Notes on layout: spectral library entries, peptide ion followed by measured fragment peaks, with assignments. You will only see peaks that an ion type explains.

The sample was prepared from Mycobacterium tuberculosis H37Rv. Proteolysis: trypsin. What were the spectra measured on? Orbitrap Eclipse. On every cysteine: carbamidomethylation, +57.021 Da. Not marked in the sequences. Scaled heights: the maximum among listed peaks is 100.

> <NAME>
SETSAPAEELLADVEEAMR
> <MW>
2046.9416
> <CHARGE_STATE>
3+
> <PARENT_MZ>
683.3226
m/z          Intensity %  Ion
======================================
1275.623     7            y11
1146.580     11           y10
1033.498     47           y9
1015.463     10           b10
997.448      12           b10-H2O
920.414      100          y8
902.381      20           b9
884.364      17           b9-H2O
849.378      72           y7
755.323      7            b8-H2O
734.352      43           y6
653.351      7            int(PAEELL)
635.284      45           y5
540.268      18           int(PAEEL)
506.241      22           y4
476.201      6            b5
458.190      9            b5-H2O
427.184      31           int(PAEE)
377.197      15           y3
318.130      6            b3
306.161      9            y2
298.141      14           int(PAE)
259.092      7            int(EE)
217.082      17           b2
189.087      21           a2
175.119      14           y1
169.097      8            int(AP)
Chance of being right: 0.99

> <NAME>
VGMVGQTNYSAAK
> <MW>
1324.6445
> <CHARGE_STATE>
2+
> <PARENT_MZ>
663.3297
m/z          Intensity %  Ion
======================================
1226.583     9            y12
1038.524     33           y10
939.454      100          y9
922.429      10           y9-NH3
921.444      6            y9-H2O
882.428      9            y8
865.406      7            y8-NH3
754.375      22           y7
654.322      5            parent-H2O++
653.328      9            y6
539.285      7            y5
376.219      11           y4
288.138      32           b3
157.097      7            b2
136.076      10           immonium Y
129.102      7            a2
Chance of being right: 0.99